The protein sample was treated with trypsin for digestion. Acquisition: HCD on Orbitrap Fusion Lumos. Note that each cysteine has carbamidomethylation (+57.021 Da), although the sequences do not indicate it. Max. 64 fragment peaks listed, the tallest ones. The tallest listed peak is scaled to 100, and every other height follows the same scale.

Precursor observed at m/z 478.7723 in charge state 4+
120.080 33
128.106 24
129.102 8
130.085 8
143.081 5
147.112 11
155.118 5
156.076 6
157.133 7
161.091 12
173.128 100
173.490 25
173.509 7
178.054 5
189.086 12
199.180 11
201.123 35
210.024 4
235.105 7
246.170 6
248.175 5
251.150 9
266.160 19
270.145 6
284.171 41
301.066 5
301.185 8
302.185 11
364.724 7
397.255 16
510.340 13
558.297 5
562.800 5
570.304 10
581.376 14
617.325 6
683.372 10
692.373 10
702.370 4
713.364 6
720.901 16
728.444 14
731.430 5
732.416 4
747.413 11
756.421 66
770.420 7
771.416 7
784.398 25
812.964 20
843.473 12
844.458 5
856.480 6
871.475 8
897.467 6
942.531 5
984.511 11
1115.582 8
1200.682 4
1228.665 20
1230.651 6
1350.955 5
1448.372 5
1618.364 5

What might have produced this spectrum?
VTSIADRLNVDFALIHK
Conf.: confident, 99%

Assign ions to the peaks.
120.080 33 imm F
128.106 24 ?
129.102 8 y1-H2O
130.085 8 y1-NH3
143.081 5 ?
147.112 11 y1
155.118 5 ?
156.076 6 ?
157.133 7 ?
161.091 12 internal TS-CO
173.128 100 a2
173.490 25 ?
173.509 7 ?
178.054 5 ?
189.086 12 internal TS
199.180 11 ?
201.123 35 b2
210.024 4 ?
235.105 7 ?
246.170 6 ?
248.175 5 ?
251.150 9 internal IH
266.160 19 y2-H2O
270.145 6 b3-H2O
284.171 41 y2
301.066 5 ?
301.185 8 ?
302.185 11 ?
364.724 7 y6 2+
397.255 16 y3
510.340 13 y4
558.297 5 ?
562.800 5 ?
570.304 10 ?
581.376 14 y5
617.325 6 ?
683.372 10 ?
692.373 10 ?
702.370 4 ?
713.364 6 ?
720.901 16 y12 2+
728.444 14 y6
731.430 5 ?
732.416 4 ?
747.413 11 y13-H2O 2+
756.421 66 y13 2+
770.420 7 ?
771.416 7 ?
784.398 25 ?
812.964 20 y14 2+
843.473 12 y7
844.458 5 ?
856.480 6 b8
871.475 8 ?
897.467 6 ?
942.531 5 y8
984.511 11 ?
1115.582 8 ?
1200.682 4 ?
1228.665 20 ?
1230.651 6 ?
1350.955 5 ?
1448.372 5 ?
1618.364 5 ?

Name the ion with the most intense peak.
The identity of the m/z 173.128 peak is a2: the first 2 residues (VT), charge 1+, minus CO.

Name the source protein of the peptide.
Ribose-phosphate pyrophosphokinase 1 (Prps1, Q9D7G0), residues 178 to 194 (other genes whose proteins hold it: 1).

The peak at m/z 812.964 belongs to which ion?
The ion at m/z 812.964 is y14 2+, corresponding to the last 14 residues (IADRLNVDFALIHK), charge 2+.

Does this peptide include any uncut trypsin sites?
1: after R7.